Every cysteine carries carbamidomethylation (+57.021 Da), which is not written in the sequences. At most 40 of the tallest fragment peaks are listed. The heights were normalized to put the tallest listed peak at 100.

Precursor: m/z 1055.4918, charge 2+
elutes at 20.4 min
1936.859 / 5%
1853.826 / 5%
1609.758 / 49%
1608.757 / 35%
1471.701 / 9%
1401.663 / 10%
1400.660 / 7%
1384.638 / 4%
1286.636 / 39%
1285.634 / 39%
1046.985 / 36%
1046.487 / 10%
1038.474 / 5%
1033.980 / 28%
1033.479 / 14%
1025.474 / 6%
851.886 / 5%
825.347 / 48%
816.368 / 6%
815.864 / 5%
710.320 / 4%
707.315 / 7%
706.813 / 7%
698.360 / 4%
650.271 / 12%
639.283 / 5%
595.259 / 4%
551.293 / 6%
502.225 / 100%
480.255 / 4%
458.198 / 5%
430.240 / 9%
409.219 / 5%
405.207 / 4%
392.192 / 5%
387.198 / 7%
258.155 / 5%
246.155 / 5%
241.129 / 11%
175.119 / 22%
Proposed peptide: TREDHADTMNQLFAAYAR
Estimated confidence: 0.99
Mods: none
Monoisotopic mass: 2108.9698 Da
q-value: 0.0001
Precursor neutral mass: 2108.969 Da
Residues the ladder does not order: T1-R2, T8-Q11
Matched peaks:
mz,ion
175.119,y(1)
241.129,b(2)-NH3
246.155,y(2)
258.155,b(2)
387.198,b(3)
392.192,y(3)-NH3
409.219,y(3)
480.255,y(4)
502.225,b(4)
551.293,y(5)
639.283,b(5)
650.271,b(11) 2+
698.360,y(6)
706.813,b(12) 2+
707.315,b(12) 2+ M+1
710.320,b(6)
815.864,b(14) 2+
816.368,b(14) 2+ M+1
825.347,b(7)
1046.487,prec-H2O 2+
1046.985,prec-NH3 2+
1285.634,y(11)
1286.636,y(11) M+1
1400.660,y(12)
1401.663,y(12) M+1
1471.701,y(13)
1608.757,y(14)
1609.758,y(14) M+1

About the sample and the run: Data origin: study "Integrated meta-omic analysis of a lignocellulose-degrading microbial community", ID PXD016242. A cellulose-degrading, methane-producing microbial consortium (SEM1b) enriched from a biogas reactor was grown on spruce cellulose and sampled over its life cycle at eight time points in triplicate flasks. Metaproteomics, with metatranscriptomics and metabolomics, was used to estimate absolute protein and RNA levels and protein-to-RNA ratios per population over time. Recorded for this sample: organism: SEM1b microbial consortium (Ruminiclostridium thermocellum, Coprothermobacter proteolyticus, Methanothermobacter thermautotrophicus and others); material: cells from culture; medium: spruce cellulose medium; time: 18 h. The peptides come from proteins digested with trypsin. Acquired on Q Exactive with HCD.